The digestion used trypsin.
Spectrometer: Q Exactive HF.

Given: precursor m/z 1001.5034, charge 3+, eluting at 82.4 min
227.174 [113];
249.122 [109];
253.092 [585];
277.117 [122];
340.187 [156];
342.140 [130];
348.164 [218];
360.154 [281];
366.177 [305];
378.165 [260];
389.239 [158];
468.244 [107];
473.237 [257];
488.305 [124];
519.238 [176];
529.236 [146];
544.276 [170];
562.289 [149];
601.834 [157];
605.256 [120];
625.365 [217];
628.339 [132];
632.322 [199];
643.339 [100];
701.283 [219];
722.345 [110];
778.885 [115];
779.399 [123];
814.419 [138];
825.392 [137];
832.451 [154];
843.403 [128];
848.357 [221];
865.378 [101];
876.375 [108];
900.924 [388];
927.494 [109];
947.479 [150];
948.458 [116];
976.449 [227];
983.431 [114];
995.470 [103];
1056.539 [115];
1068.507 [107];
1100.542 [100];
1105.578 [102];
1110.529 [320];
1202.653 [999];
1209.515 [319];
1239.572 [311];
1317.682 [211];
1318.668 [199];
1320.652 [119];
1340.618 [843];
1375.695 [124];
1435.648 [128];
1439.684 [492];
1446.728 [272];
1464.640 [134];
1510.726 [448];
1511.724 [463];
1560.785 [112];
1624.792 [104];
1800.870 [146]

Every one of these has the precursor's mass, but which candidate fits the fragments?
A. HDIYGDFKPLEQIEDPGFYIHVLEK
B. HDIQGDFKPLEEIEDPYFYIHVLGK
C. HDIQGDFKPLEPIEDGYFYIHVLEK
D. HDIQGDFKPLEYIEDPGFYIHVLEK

Answer A: HDIYGDFKPLEQIEDPGFYIHVLEK. Matches (b and y ions) = 18 for A, 3 for B, 6 for C and 15 for D.

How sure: almost certain, 99%
Peak annotations: 1202.653 = y10, 253.092 = b2, 900.924 = b15^2, 366.177 = b3, 1446.728 = y12, 976.449 = b8, 848.357 = b7, 701.283 = b6, 348.164 = b3-H2O, 625.365 = y5, 1317.682 = y11, 389.239 = y3, 601.834 = y10^2, 340.187 = PLE internal, 529.236 = b4, 342.140 = b6-H2O^2, 843.403 = b14^2, 1375.695 = y23^2, 488.305 = y4, 948.458 = a8, 778.885 = b13^2, 722.345 = b12^2, 468.244 = PLEQ internal